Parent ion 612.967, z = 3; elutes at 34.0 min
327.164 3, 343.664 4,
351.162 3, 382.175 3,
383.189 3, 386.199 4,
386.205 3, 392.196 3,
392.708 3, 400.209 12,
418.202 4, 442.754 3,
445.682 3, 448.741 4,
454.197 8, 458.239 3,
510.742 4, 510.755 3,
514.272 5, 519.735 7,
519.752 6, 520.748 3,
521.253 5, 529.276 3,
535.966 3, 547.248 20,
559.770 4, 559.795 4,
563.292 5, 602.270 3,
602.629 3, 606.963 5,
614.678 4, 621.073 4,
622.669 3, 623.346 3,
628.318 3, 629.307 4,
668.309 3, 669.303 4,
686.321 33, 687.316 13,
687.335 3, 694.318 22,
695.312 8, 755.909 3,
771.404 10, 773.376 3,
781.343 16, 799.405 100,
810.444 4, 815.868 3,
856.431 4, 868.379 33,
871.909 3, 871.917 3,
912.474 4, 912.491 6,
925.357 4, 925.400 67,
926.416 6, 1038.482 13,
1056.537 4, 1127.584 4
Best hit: SRAAQDGLIGSSFEQDR - very high, 99%
Share of listed intensity explained: 70%
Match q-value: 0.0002
Protein: Chromosome partition protein Smc (NEF87_002809, A0ABY6HSN6)
Residues: 100-116
Observed mass: 1835.879 Da
Stretches of unproven order: S1-Q5, Q15-R17
Marked peaks: 343.66 [b7++], 382.18 [y6-H2O++], 400.21 [b8++], 418.20 [y3], 454.20 [y8-H2O++], 510.74 [y9-H2O++], 514.27 [b5], 519.75 [y9++], 547.25 [y4], 563.29 [b12-H2O++], 606.96 [precursor-H2O+++], 629.31 [b6], 668.31 [b7-H2O], 669.30 [b7-NH3], 686.32 [b7], 694.32 [y5], 781.34 [y6], 799.41 [b8], 868.38 [y7], 912.49 [b9], 925.40 [y8], 1038.48 [y9], 1056.54 [b11]

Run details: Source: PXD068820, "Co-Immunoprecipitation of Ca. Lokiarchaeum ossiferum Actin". Sample origin: Candidatus Lokiarchaeum ossiferum. Recorded for this sample: material: formaldehyde-crosslinked cell lysate; treatment: anti-Lokiactin antibody pull-down; extract: immunoprecipitation, on-bead digest. The proteins had been digested by trypsin. Instrument = timsTOF HT.